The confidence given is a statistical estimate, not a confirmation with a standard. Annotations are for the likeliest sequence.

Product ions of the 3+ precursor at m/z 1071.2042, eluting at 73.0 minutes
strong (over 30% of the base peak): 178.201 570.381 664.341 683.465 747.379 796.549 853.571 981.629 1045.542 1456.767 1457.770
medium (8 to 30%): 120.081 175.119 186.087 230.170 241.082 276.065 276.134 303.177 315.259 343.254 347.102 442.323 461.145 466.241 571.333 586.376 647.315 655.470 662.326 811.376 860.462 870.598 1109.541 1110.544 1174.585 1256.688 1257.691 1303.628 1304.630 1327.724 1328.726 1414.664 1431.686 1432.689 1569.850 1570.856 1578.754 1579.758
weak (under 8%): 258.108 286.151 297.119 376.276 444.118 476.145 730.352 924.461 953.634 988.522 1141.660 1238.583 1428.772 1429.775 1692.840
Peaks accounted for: 120.081 (immonium F), 175.119 (y1), 186.087 (int(GQ)), 230.170 (intact tag), 258.108 (int(QE)), 276.065 (int(C[Carbamidomethyl]D)), 276.134 (int(FQ)), 286.151 (y2-NH3), 303.177 (y2), 315.259 (a1), 343.254 (b1), 347.102 (int(C[Carbamidomethyl]DA)), 442.323 (b2), 461.145 (int(GQC[Carbamidomethyl]D)), 466.241 (y3), 476.145 (int(C[Carbamidomethyl]DAE)), 570.381 (b3), 647.315 (y5-NH3), 655.470 (a4), 664.341 (y5), 683.465 (b4), 747.379 (y6-CH4SO), 796.549 (b5), 811.376 (y6), 853.571 (b6), 860.462 (y7-CH4SO), 924.461 (y7), 953.634 (a7), 981.629 (b7), 988.522 (y8-CH4SO), 1045.542 (y9-CH4SO), 1109.541 (y9), 1110.544 (y9 M+1), 1141.660 (b8), 1174.585 (y10-CH4SO), 1238.583 (y10), 1256.688 (b9), 1257.691 (b9 M+1), 1303.628 (y11-CH4SO), 1304.630 (y11-CH4SO M+1), 1327.724 (b10), 1328.726 (b10 M+1), 1428.772 (a11), 1429.775 (a11 M+1), 1431.686 (y12-CH4SO), 1432.689 (y12-CH4SO M+1), 1456.767 (b11), 1457.770 (b11 M+1), 1569.850 (b12), 1570.856 (b12 M+1), 1578.754 (y13-CH4SO), 1579.758 (y13-CH4SO M+1)
Hits: {"[TMT6plex]-IVQLLGQC[Carbamidomethyl]DAEIFQEEGQIM[Oxidation]PTYQR": "99%"}
PTMs: a TMT 6/10/11-plex tag on the N-terminus, carbamidomethylation on C8 and oxidation on M20
Calculated mass: 3210.5892 Da
Precursor error: +0.5 ppm
Explained intensity: 91%
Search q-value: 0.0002
Protein match: Glucokinase regulatory protein (Gckr, Q91X44)
Position in protein: 49-73
Protein's organism: Mus musculus
Observed mass: 3210.591 Da

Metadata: Taxon: Mus musculus. Experimental condition: run type: fraction series; material: liver; genotype: Hlcs floxed; time: 24 h fasted; tmt mix: eGFP-injected control and iCre-injected Hlcs liver knockout; fraction: 6. For digestion, trypsin was used. For these measurements the instrument was Orbitrap Fusion Lumos and fragmentation was done by HCD.